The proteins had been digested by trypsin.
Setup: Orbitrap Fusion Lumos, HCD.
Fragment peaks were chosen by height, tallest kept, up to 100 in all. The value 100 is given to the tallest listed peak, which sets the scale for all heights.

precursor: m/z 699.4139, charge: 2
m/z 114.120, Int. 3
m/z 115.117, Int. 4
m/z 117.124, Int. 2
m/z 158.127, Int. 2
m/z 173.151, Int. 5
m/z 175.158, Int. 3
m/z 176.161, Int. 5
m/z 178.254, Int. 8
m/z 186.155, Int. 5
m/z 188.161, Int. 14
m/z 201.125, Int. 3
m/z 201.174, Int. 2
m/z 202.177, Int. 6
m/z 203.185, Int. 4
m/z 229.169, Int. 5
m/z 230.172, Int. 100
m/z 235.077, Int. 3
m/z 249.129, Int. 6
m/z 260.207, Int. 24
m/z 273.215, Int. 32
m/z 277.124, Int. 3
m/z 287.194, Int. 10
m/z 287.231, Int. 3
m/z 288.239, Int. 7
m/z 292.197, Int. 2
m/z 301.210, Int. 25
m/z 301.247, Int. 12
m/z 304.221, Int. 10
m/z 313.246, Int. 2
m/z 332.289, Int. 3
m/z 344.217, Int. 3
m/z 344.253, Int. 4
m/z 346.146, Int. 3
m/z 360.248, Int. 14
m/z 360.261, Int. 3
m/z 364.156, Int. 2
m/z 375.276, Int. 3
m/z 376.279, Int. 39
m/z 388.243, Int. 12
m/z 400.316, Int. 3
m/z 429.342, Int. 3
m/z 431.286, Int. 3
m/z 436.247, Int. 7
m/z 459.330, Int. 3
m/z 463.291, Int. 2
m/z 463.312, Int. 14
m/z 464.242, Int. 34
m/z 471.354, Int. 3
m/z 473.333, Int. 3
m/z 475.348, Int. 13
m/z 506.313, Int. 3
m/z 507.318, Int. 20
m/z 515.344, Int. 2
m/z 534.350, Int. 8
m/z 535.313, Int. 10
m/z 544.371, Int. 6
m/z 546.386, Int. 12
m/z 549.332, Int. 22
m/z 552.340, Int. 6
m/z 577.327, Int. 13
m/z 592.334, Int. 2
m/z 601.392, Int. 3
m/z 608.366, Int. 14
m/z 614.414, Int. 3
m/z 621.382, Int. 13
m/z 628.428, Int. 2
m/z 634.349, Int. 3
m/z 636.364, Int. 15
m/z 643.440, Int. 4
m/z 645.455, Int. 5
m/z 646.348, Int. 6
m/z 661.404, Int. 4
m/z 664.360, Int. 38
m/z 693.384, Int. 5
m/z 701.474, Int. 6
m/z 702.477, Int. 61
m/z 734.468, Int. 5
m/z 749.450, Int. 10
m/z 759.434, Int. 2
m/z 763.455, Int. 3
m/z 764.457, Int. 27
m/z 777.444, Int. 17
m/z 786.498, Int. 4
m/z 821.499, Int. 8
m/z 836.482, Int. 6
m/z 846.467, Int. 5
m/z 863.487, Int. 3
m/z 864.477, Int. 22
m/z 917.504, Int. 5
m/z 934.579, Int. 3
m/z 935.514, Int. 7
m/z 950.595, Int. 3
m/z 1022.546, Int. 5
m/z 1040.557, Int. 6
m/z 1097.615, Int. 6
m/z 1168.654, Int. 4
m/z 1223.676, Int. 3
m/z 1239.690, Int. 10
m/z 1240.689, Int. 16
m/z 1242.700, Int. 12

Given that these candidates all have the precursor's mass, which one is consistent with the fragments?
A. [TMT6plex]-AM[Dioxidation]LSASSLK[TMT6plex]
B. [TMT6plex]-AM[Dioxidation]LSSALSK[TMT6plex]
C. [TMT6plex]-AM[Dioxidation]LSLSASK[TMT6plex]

Answer: C
Matched b and y ions stand at 10 for A, 12 for B and 16 for C.

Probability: 0.90
Marked peaks: {"intact tag": 230.172, "a1": 273.215, "b1": 301.210, "internal M[Dioxidation]LS-H2O": 346.146, "internal M[Dioxidation]LS": 364.156, "y1": 376.279, "a2": 436.247, "y2": 463.312, "b2": 464.242, "y3": 534.350, "a3": 549.332, "b3": 577.327, "y4": 621.382, "a4": 636.364, "b4-H2O": 646.348, "b4": 664.360, "y5": 734.468, "a5": 749.450, "b5-H2O": 759.434, "b5": 777.444, "y6": 821.499, "a6": 836.482, "b6-H2O": 846.467, "b6": 864.477, "b7-H2O": 917.504, "y7": 934.579, "b7": 935.514, "b8": 1022.546, "y8": 1097.615}